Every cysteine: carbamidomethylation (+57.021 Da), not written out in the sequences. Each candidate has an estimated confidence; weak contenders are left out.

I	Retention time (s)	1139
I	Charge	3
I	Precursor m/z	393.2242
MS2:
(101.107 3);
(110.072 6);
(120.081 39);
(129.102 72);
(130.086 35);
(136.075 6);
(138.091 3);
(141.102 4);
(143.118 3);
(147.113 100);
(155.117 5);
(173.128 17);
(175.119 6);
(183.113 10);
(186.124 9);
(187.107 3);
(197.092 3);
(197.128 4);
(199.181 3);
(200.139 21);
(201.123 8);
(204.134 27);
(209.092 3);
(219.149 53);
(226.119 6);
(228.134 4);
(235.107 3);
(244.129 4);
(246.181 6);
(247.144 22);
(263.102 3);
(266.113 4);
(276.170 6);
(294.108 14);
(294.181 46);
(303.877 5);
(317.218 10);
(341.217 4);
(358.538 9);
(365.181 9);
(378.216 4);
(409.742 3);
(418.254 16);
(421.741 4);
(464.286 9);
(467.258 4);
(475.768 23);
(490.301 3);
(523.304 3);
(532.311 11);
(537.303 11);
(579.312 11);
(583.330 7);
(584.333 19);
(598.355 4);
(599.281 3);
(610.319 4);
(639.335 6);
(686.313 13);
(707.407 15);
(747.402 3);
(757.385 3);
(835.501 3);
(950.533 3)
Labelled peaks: 147.113 -> y1 +K | 204.134 -> y2 +G | 317.218 -> y3 +L | 464.286 -> y4 +F | 579.312 -> y5 +D | 707.407 -> y6 +K | 835.501 -> y7 +K | 418.254 -> y7 2+ | 950.533 -> y8 +D | 475.768 -> y8 2+ | 532.311 -> y9 2+ +L | 228.134 -> b2 +NL | 129.102 -> y1-H2O | 130.086 -> y1-NH3 | 186.124 -> y2-H2O | 187.107 -> y2-NH3 | 409.742 -> y7-NH3 2+ | 467.258 -> y8-NH3 2+ | 523.304 -> y9-H2O 2+ | 200.139 -> a2 | 235.107 -> DF-CO internal | 244.129 -> DK internal | 263.102 -> DF internal | 101.107 -> imm(K) | 120.081 -> imm(F)
Proposed peptide: NLDKKDFLGK
Match probability: 99%
Other contenders: -
PTMs: none; Formula: C53H88N14O16; Calculated monoisotopic mass: 1176.6503 Da; Error: +0.4 ppm; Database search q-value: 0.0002; Species: Homo sapiens; Observed mass: 1176.651 Da

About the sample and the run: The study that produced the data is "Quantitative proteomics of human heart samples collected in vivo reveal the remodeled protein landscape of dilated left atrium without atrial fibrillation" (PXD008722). The origin of the sample is Homo sapiens. Sample conditions: material: right atrium biopsy; clinical group: mitral valve regurgitation; fraction: 9. enzyme=trypsin. The peptide ions were fragmented by HCD; the mass spectrometer was Q Exactive.